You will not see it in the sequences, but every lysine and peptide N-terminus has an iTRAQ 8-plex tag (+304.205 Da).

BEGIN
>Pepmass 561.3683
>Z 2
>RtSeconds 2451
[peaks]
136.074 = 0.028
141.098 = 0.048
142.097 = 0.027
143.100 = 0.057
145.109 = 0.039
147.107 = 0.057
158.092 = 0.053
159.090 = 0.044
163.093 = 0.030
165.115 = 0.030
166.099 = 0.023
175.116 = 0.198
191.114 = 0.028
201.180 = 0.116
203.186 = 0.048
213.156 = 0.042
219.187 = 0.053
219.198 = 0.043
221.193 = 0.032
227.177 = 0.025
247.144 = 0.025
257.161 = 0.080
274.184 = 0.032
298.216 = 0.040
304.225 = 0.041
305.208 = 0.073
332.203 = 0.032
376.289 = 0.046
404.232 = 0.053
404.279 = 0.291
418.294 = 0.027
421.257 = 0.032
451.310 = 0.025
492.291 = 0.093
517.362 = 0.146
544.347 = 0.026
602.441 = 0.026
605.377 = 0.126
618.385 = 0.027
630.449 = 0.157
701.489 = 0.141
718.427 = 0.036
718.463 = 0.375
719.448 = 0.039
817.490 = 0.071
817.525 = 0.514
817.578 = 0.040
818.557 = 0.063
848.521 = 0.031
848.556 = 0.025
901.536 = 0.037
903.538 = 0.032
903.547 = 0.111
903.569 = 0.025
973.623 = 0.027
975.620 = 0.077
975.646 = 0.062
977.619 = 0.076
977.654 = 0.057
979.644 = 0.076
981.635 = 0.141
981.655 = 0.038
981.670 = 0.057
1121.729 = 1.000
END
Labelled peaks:
175.116 y1 +R
274.184 y2 +V
421.257 y3 +F
492.291 y4 +A
605.377 y5 +L
718.463 y6 +L
404.279 b1 +V
517.362 b2 +L
630.449 b3 +L
701.489 b4 +A
848.556 b5 +F
158.092 y1-NH3
257.161 y2-NH3
404.232 y3-NH3
376.289 a1
1121.729 parent
Rank 1: VLLAFVR
Probability correct: 99%
PTMs: only the fixed ones; Error: -4.9 ppm; Intensity explained: 51%; Bonds covered: 6 of 6; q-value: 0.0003; Organism: Thermococcus eurythermalis; Order not fixed by the main ion series: none

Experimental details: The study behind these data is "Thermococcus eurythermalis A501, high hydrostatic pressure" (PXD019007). The sample was taken from Thermococcus eurythermalis. Recorded for this sample: strain: A501; material: cells; medium: Thermococcales rich medium; genome: CP008887-CP008888. The sample was digested using trypsin. Instrument used: TripleTOF 5600.